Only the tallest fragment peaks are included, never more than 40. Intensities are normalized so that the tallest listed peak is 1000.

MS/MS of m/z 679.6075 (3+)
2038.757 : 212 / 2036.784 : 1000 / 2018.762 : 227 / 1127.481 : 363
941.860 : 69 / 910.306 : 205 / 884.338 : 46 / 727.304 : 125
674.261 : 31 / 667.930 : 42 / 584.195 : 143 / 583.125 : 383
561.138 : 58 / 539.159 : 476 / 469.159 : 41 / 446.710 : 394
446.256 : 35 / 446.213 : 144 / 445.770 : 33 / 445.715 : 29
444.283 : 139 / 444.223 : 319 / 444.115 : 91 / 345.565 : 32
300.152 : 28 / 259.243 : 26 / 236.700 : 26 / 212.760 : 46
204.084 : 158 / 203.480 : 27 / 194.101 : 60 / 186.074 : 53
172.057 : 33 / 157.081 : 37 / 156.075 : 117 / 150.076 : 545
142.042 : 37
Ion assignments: 156.08 [y_1]; 469.16 [b_4]; 727.30 [y_13^2]; 884.34 [b_16^2]; 910.31 [b_8]; 1127.48 [y_10]; 2036.78 [precursor]
Candidate: SEDHDPNDPNVDHTGHNH, highly likely
PTMs: none | Elemental formula: C81H113N29O34 | Monoisotopic mass: 2035.8005 Da | Bond coverage: 5 of 17 | Protein match: Filaggrin-like (CELE_F40F8.5, H2L2A2) | Species: Caenorhabditis elegans | Neutral mass: 2035.801 Da

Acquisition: Source organism: Caenorhabditis elegans. Conditions of this sample: material: whole worms (adult hermaphrodites); time: day 2 of adulthood; medium: liquid culture with E. coli OP50; extract: methanol/water/acetic acid peptide extract, delipidated, size-excluded, C18 desalted. A protease was not used on the sample before the peptides were measured. The mass spectrometer was Q Exactive.